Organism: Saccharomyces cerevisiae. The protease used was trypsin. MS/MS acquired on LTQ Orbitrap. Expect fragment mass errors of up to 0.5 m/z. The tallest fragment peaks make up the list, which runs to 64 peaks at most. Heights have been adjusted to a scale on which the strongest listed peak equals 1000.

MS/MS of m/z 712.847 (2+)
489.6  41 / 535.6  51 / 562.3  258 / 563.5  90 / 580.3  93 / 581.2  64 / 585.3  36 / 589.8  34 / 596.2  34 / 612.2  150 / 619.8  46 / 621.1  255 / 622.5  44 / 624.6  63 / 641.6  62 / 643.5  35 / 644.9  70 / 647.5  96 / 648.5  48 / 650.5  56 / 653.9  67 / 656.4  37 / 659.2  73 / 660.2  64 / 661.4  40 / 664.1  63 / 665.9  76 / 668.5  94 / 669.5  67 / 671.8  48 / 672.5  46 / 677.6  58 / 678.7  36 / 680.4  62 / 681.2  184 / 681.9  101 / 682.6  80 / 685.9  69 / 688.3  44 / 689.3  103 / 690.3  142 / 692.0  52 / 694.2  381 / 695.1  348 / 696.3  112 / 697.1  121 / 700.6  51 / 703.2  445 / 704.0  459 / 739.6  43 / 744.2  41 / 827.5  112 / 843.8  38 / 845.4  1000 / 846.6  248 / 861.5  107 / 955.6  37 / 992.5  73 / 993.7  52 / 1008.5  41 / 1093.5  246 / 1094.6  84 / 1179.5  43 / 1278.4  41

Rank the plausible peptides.
IAM[+15.9949]TFPYDSHVK [0.99]

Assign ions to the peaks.
845.4 y7 | 704.0 precursor-H2O^2+ | 562.3 b5-H2O | 621.1 y10^2+ | 846.6 y7 M+1 | 1093.5 y9 | 827.5 y7-H2O | 647.5 y11-H2O^2+ | 580.3 b5 | 563.5 b5-H2O M+1 | 1094.6 y9 M+1 | 659.2 b6-H2O | 992.5 y8 | 993.7 y8 M+1 | 1179.5 b10 | 955.6 b8 | 585.3 y5

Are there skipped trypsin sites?
Missed sites: 0.